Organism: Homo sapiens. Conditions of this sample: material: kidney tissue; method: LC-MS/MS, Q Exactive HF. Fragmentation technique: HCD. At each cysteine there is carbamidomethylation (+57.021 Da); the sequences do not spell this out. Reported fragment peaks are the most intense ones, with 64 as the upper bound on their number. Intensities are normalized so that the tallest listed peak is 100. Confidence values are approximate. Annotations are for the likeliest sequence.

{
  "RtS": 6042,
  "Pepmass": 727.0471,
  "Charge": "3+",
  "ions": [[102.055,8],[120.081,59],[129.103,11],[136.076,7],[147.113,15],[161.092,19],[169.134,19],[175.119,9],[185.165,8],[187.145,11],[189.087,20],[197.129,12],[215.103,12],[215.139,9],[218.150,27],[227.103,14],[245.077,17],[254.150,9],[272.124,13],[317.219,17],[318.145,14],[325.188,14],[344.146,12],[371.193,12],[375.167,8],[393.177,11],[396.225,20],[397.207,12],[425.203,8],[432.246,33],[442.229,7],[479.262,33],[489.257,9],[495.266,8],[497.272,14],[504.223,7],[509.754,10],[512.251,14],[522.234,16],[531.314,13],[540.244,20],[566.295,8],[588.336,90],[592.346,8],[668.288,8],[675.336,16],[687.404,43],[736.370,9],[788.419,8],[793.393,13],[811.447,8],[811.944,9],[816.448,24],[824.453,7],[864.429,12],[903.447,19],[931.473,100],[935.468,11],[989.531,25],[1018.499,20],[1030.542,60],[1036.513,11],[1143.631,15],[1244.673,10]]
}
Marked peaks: 102.055 [immonium E]; 120.081 [immonium F]; 129.103 [y1-H2O]; 147.113 [y1]; 161.092 [a2]; 169.134 [int PV-CO]; 187.145 [int TL-CO]; 189.087 [b2]; 197.129 [int PV]; 215.103 [int VD]; 215.139 [int TL]; 218.150 [y2]; 245.077 [int DE]; 254.150 [int PVG]; 272.124 [int GVD]; 317.219 [y3]; 318.145 [b3-H2O]; 325.188 [int PVGA]; 344.146 [int VDE]; 371.193 [int VGVD]; 375.167 [b4-H2O]; 393.177 [b4]; 396.225 [int PVGAA]; 432.246 [y4]; 497.272 [int PVGAAT]; 512.251 [a5]; 522.234 [b5-H2O]; 531.314 [y5]; 540.244 [b5]; 588.336 [y6]; 687.404 [y7]; 736.370 [b7]; 793.393 [b8]; 811.447 [y17-H2O 2+]; 811.944 [y17-NH3 2+]; 816.448 [y8]; 864.429 [b9]; 931.473 [y9]; 935.468 [b10]; 1018.499 [b11-H2O]; 1030.542 [y10]; 1036.513 [b11]; 1143.631 [y11]; 1244.673 [y12]
Sequences that fit:
* TSFGFPVGAATLVDEVGVDVAK, confident
Modified residues: none | Formula: C99H155N23O32 | Calculated monoisotopic mass: 2178.1208 Da | Precursor neutral mass: 2178.119 Da | Order not fixed by the main ion series: T1-S2, F3-G4, P6-V7